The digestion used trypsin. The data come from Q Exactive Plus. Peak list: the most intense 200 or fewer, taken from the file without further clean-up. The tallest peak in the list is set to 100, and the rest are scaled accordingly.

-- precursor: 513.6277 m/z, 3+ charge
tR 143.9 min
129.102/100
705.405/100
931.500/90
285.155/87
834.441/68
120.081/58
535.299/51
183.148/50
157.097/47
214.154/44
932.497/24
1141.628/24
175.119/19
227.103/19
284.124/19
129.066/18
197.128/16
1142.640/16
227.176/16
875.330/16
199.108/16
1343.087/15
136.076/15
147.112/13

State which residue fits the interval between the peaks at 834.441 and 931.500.
The gap equals 97.059 and corresponds to proline (P), which has a residue mass of 97.053.

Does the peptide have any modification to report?
No, none.

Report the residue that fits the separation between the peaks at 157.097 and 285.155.
It works out to 128.058, which fits glutamine (Q) (residue mass 128.059).

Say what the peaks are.
175.119 y1, 535.299 y4, 705.405 y6, 834.441 y7, 931.500 y8, 1141.628 y10, 157.097 b2, 285.155 b3, 129.102 a2, 199.108 int(PE-28), 227.103 int(PE), 284.124 int(PEG), 120.081 imm(F), 932.497 y8 13C, 1142.640 y10 13C

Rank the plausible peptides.
1) GVQIPLPEGINFVR (prob. 99%)

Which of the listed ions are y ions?
y1, y4, y6, y7, y8 and y10.

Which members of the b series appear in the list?
b2 and b3.